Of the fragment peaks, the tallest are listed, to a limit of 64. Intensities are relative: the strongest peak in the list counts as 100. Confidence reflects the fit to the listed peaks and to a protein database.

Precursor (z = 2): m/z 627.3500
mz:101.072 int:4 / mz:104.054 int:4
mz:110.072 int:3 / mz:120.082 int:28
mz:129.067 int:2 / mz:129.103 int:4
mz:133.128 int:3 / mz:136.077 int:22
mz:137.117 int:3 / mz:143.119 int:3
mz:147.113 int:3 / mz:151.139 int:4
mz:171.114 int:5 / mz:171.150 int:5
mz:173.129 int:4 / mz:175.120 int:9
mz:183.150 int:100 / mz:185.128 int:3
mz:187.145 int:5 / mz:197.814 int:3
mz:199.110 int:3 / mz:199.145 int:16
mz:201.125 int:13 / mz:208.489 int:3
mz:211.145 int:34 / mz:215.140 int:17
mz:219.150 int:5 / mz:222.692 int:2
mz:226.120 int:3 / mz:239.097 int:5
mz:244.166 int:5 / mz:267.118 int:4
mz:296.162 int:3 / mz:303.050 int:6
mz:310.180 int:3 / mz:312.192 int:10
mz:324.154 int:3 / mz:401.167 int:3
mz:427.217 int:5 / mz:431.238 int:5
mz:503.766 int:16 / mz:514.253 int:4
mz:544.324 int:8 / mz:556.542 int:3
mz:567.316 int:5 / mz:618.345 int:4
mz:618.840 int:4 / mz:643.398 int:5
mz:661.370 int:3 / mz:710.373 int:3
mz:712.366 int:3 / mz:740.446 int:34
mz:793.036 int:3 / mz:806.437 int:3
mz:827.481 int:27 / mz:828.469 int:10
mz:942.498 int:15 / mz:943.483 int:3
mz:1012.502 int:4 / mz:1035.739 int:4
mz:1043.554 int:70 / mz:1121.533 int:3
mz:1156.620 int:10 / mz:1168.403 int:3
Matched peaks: y1 +R 175.120, y4 +GAQ 431.238, y5 +L 544.324, y6 +V 643.398, y7 +P 740.446, y8 +S 827.481, y9 +D 942.498, y10 +T 1043.554, y11 +I 1156.620, b2 +PI 211.145, b3 +T 312.192, b4 +D 427.217, b5 +S 514.253, b7 +PV 710.373, a2 183.150, p-H2O++ 618.345, p-NH3++ 618.840, int. GA 129.067, int. LG-CO 143.119, int. LG 171.114, int. IT-CO 187.145, int. IT 215.140, int. TDSP 401.167, immonium Q 101.072
Candidates:
  PITDSPVLGAQR	0.99
Precursor error: +6.3 ppm
From protein: Methionine adenosyltransferase 2 subunit beta (MAT2B, Q9NZL9)
Location: 278-289
Precursor neutral mass: 1252.685 Da
Residues the ladder does not order: G9-Q11

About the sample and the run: The sample material stems from Homo sapiens. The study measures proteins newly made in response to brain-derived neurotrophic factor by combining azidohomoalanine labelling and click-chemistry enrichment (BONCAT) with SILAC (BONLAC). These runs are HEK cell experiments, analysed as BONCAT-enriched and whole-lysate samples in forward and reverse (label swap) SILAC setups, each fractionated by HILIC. Sample details: material: cultured cells; fraction: HILIC fraction 08. Proteins were digested with trypsin. How were the ions fragmented? By HCD.